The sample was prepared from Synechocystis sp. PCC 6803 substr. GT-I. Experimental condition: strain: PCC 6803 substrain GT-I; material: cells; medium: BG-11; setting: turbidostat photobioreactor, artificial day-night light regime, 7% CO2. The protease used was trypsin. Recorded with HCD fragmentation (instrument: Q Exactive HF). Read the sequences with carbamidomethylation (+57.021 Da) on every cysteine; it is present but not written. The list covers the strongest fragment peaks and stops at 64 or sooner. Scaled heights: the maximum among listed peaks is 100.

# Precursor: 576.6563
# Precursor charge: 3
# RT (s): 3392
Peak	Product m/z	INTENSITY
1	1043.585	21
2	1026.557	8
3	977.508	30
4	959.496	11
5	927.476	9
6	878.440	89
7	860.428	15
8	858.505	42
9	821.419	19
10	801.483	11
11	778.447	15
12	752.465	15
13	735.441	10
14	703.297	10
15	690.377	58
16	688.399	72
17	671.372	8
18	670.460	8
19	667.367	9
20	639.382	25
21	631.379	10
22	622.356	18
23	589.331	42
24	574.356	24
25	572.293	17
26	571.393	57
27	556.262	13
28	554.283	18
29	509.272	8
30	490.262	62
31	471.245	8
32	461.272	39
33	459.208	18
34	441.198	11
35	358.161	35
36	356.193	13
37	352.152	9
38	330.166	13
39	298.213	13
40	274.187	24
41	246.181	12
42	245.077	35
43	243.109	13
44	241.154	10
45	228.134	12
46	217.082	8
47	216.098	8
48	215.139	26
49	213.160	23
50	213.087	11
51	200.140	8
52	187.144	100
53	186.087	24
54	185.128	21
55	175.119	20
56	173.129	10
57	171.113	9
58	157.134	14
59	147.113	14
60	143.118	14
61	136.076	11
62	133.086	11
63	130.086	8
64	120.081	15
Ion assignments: y1-NH3 = 130.09 | y1 = 147.11 | a2 = 187.14 | b2 = 215.14 | internal-GQG = 243.11 | y2 = 246.18 | b3 = 330.17 | internal-LGQG = 356.19 | internal-IDE = 358.16 | b4-H2O = 441.20 | b4 = 459.21 | y4 = 461.27 | internal-IDEL = 471.25 | b5-H2O = 554.28 | b5 = 572.29 | y5 = 574.36 | b6-H2O = 667.37 | y6-NH3 = 671.37 | y6 = 688.40 | y7 = 801.48 | y8 = 858.51 | b9 = 927.48 | y10-NH3 = 1026.56 | y10 = 1043.59
Peptide candidates:
  TIDELLGQGLNLSQVK	0.99
Modifications: none; Theoretical neutral mass: 1726.9465 Da; Backbone bonds with an ion: 12 of 15; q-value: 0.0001; Source protein: Sll1961 protein (sll1961, P73804); Neutral mass: 1726.947 Da; Order not fixed by the main ion series: T1-I2, G7-Q8, S13-Q14
Probable co-eluting peptide: IALVNAGIVGMTVSEVR [z=3] - y1 = 175.12 | b2 = 185.13 | y2 = 274.19 | b3 = 298.21 | y4 = 490.26 | y5 = 589.33 | b7 = 639.38 | y6 = 690.38 | b8 = 752.47 | y7 = 821.42 | y8 = 878.44 | y9 = 977.51